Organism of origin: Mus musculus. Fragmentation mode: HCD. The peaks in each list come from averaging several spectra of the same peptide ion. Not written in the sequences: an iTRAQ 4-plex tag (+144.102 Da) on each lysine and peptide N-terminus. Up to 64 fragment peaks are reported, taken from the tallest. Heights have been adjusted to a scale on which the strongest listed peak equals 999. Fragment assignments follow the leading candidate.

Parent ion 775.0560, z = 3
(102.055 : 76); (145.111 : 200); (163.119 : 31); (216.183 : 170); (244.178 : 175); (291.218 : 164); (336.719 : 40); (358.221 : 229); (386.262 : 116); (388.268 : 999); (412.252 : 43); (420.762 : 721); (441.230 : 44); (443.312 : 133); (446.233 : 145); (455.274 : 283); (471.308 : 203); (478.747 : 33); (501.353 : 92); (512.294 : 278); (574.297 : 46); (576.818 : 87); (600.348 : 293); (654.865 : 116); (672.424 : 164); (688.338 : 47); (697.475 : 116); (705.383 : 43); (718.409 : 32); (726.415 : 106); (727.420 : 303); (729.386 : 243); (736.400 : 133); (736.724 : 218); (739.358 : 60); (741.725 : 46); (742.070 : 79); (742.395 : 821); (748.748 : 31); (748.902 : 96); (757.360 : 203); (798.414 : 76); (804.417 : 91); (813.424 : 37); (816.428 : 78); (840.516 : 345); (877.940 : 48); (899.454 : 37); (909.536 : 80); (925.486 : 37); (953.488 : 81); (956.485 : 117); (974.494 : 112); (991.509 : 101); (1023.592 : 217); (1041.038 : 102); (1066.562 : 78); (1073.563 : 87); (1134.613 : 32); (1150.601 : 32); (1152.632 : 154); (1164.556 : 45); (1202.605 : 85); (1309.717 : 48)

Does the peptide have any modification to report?
Yes, phosphorylation on S12.

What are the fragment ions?
y1 +K 291.218
y2 +P 388.268
y5 +GAR 672.424
y5²⁺ 336.719
y7 +PA 840.516
y7²⁺ 420.762
b1 +V 244.178
b2 +N 358.221
b3 +L 471.308
b4 +E 600.348
b5 +E 729.386
b6 +S 816.428
b8 +TG 974.494
b9 +V 1073.563
b10 +E 1202.605
y7-NH3²⁺ 412.252
y8-H3PO4 909.536
y8-H3PO4²⁺ 455.274
y9-H3PO4 1023.592
y9-H3PO4²⁺ 512.294
y10-H3PO4 1152.632
y10-H3PO4²⁺ 576.818
y12-H3PO4²⁺ 654.865
y13-H3PO4²⁺ 705.383
y14-H3PO4²⁺ 748.902
y15-H3PO4²⁺ 813.424
y16-H3PO4²⁺ 877.940
y18-H3PO4²⁺ 991.509
b6-H2O 798.414
b7-H2O 899.454
b8-H2O 956.485
a1 216.183
a3 443.312
precursor-H3PO4³⁺ 742.395
imm(E) 102.055
cleaved tag 145.111

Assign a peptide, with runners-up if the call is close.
{"VNLEESTGVENS(ph)PAGARPK": "near certain, 99%"}

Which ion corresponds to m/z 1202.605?
That peak, m/z 1202.605, is b10: the first 10 residues (VNLEESTGVE), charge 1+.

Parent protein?
Sec1 family domain-containing protein 1 (Scfd1, Q8BRF7), residues 289 to 307.

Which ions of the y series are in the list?
y1, y2, y5 and y7.

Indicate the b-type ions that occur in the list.
b1, b2, b3, b4, b5, b6, b8, b9 and b10.